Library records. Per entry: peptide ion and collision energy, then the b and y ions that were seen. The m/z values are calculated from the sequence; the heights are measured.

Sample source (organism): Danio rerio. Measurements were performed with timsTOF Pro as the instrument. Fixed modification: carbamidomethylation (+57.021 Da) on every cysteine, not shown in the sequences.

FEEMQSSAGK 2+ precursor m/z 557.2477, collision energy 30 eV
708.334, 999 (y7)
406.161, 893 (b3)
277.118, 693 (b2)
449.235, 690 (y5)
577.294, 665 (y6)
362.203, 528 (y4)
752.292, 203 (b6)
204.134, 190 (y2)
275.171, 190 (y3)
665.260, 134 (b5)
837.377, 87 (y8)
966.420, 72 (y9)
537.201, 59 (b4)

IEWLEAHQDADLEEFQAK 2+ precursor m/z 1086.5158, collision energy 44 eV
493.277, 999 (y4)
429.213, 693 (b3)
346.208, 644 (y3)
864.446, 628 (y7)
1050.510, 628 (y9)
1165.537, 628 (y10)
1007.495, 596 (b8)
979.473, 387 (y8)
622.320, 338 (y5)
751.362, 338 (y6)
542.297, 322 (b4)
1122.521, 290 (b9)
742.377, 177 (b6)
879.436, 177 (b7)
1430.655, 145 (y12)

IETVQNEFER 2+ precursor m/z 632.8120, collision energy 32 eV
304.162, 999 (y2)
571.309, 905 (b5)
243.134, 827 (b2)
1151.533, 671 (y9)
1022.490, 656 (y8)
451.230, 640 (y3)
580.273, 468 (y4)
822.374, 453 (y6)
344.182, 437 (b3)
694.315, 437 (y5)
443.250, 421 (b4)
1090.505, 421 (b9)
814.394, 172 (b7)
685.352, 156 (b6)
921.442, 140 (y7)

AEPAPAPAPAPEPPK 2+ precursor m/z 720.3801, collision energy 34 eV
903.493, 999 (y9)
369.177, 841 (b4)
298.140, 480 (b3)
341.218, 467 (y3)
1239.673, 421 (y13)
201.087, 381 (b2)
638.351, 315 (y6)
567.314, 276 (y5)
466.230, 237 (b5)
705.357, 223 (b8)
1071.583, 210 (y11)
806.441, 191 (y8)
974.531, 191 (y10)
634.320, 164 (b7)
735.404, 151 (y7)
470.261, 118 (y4)
802.409, 72 (b9)
1099.542, 72 (b12)
1142.620, 66 (y12)
537.267, 59 (b6)

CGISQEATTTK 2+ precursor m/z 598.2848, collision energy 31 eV
331.143, 999 (b3)
218.059, 611 (b2)
450.256, 442 (y4)
248.160, 437 (y2)
349.208, 420 (y3)
675.277, 399 (b6)
521.293, 371 (y5)
418.175, 366 (b4)
778.394, 360 (y7)
865.426, 355 (y8)
746.314, 158 (b7)
1035.532, 158 (y10)
978.510, 147 (y9)
650.336, 142 (y6)
847.361, 131 (b8)
948.409, 104 (b9)
546.234, 55 (b5)

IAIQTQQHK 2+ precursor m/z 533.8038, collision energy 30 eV
284.172, 999 (y2)
769.395, 983 (y6)
641.337, 905 (y5)
540.289, 656 (y4)
953.516, 468 (y8)
426.271, 437 (b4)
882.479, 172 (y7)

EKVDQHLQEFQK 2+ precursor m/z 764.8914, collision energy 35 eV
422.240, 999 (y3)
679.341, 966 (y5)
551.282, 867 (y4)
472.240, 396 (b4)
1172.569, 388 (y9)
258.145, 371 (b2)
357.213, 371 (b3)
275.171, 363 (y2)
929.484, 355 (y7)
792.425, 256 (y6)
1057.542, 239 (y8)
1107.543, 239 (b9)
600.299, 231 (b5)
978.500, 206 (b8)
1254.611, 173 (b10)
1399.733, 149 (y11)
737.358, 116 (b6)
1271.638, 83 (y10)
850.442, 74 (b7)

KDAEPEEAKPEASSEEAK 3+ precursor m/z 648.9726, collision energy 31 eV
444.209, 999 (b4)
563.267, 834 (y5)
474.219, 700 (y9^2+)
650.299, 690 (y6)
864.384, 639 (b16^2+)
947.432, 639 (y9)
751.354, 628 (y14^2+)
721.336, 618 (y7)
648.309, 577 (b12^2+)
702.828, 505 (y13^2+)
499.743, 463 (b9^2+)
735.341, 463 (b14^2+)
851.394, 422 (y16^2+)
899.903, 381 (b17^2+)
799.863, 371 (b15^2+)
815.876, 309 (y15^2+)
400.177, 288 (b7^2+)
670.304, 268 (b6)
850.379, 258 (y8)
347.193, 237 (y3)
870.384, 237 (b8)
538.267, 227 (y10^2+)
1075.527, 216 (y10)
476.235, 185 (y4)
799.347, 185 (b7)
908.908, 124 (y17^2+)
638.307, 113 (y12^2+)
541.262, 93 (b5)
998.479, 93 (b9)

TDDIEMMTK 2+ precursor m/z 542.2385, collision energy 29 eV
639.284, 999 (y5)
510.241, 840 (y4)
867.395, 695 (y7)
332.109, 597 (b3)
982.422, 463 (y8)
248.160, 414 (y2)
752.368, 402 (y6)
705.276, 317 (b6)
379.201, 110 (y3)

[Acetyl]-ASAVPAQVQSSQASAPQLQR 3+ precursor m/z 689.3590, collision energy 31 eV
272.124, 999 (b3)
321.190, 974 (y5^2+)
371.193, 734 (b4)
1172.602, 721 (y11)
848.442, 683 (y16^2+)
416.262, 632 (y3)
303.178, 594 (y2)
764.397, 569 (y14^2+)
897.977, 493 (y17^2+)
641.373, 455 (y5)
799.442, 417 (y7)
1085.570, 405 (y10)
1300.660, 392 (y12)
870.479, 329 (y8)
356.709, 291 (y6^2+)
468.245, 291 (b5)
544.320, 291 (y4)
650.834, 126 (y12^2+)
712.410, 126 (y6)
998.538, 114 (y9)

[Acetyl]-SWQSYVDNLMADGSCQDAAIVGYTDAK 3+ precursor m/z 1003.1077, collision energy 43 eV
654.309, 999 (y6)
753.378, 746 (y7)
694.283, 731 (b5)
434.225, 644 (y4)
531.220, 630 (b4)
936.909, 485 (y18^2+)
316.129, 470 (b2)
1123.563, 449 (y11)
937.499, 405 (y9)
444.188, 391 (b3)
866.462, 376 (y8)
793.352, 355 (b6)
706.330, 311 (y13^2+)
871.388, 261 (y17^2+)
626.314, 253 (y12^2+)
1157.520, 253 (y22^2+)
1022.421, 210 (b8)
333.177, 181 (y3)
1008.536, 174 (y10)
1050.472, 159 (y20^2+)
835.870, 152 (y16^2+)
1107.986, 130 (y21^2+)
597.288, 87 (y5)
1135.505, 87 (b9)
908.378, 80 (b7)
218.150, 72 (y2)
778.357, 65 (y15^2+)
1251.622, 65 (y12)
1337.583, 65 (b11)

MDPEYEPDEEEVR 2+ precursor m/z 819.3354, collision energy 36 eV
873.395, 999 (y7)
636.233, 716 (b5)
661.315, 565 (y5)
473.170, 537 (b4)
344.127, 396 (b3)
247.075, 368 (b2)
274.187, 349 (y2)
765.276, 339 (b6)
776.342, 339 (y6)
1165.501, 320 (y9)
1002.437, 254 (y8)
532.273, 217 (y4)
977.356, 179 (b8)
403.230, 113 (y3)
862.329, 113 (b7)
1235.441, 94 (b10)